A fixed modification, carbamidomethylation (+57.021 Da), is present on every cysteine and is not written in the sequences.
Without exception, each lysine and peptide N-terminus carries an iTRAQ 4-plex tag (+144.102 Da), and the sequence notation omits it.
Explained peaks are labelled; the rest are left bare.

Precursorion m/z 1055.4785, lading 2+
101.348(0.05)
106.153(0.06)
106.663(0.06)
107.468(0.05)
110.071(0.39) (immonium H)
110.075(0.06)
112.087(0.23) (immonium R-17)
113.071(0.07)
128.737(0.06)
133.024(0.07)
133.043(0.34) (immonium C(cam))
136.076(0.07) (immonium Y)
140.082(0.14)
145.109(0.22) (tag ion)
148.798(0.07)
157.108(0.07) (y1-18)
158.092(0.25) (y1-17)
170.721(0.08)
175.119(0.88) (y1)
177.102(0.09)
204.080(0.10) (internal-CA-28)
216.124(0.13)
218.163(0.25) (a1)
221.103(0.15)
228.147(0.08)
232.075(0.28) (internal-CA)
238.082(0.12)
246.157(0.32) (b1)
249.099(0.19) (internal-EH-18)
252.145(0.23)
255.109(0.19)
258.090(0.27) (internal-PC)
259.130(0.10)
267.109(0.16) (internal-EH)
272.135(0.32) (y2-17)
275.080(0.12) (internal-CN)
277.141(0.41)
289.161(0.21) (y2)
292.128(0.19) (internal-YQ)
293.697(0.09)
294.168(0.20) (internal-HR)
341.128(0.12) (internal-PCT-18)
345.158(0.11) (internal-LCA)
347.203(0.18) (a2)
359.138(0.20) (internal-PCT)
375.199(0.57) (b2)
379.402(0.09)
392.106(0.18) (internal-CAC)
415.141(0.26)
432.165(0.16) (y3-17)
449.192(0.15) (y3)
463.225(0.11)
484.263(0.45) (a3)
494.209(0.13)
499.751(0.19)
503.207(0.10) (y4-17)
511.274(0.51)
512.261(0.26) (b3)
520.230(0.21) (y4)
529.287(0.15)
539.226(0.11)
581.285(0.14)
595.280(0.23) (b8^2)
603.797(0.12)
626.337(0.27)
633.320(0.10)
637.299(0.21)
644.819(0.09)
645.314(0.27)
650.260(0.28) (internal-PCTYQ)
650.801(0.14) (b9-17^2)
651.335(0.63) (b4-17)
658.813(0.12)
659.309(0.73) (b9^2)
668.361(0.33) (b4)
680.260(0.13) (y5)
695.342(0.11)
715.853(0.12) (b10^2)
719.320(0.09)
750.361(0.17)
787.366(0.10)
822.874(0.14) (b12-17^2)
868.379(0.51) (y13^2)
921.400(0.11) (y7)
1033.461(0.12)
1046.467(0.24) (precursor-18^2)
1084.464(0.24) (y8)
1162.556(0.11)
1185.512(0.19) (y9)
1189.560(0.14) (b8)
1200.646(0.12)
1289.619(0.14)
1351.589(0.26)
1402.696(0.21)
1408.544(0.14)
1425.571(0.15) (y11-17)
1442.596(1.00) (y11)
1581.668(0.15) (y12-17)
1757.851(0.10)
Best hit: TEHRPCTYQLCACNR [high, 99%]
Formula: C82[13C]3H136N29[15N]O27S3 | Calculated mass: 2108.9424 Da | Precursor mass error: +0.0 ppm | Cleavages seen: 13 of 14 | Species: Mus musculus | Order not shown by the fragments: P5-C6

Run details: The sample was sourced from Mus musculus. Sample details: material: sperm; itraq mix: Cmtm4 knockout and wild type. Protein cleavage by trypsin. Instrument: Q Exactive.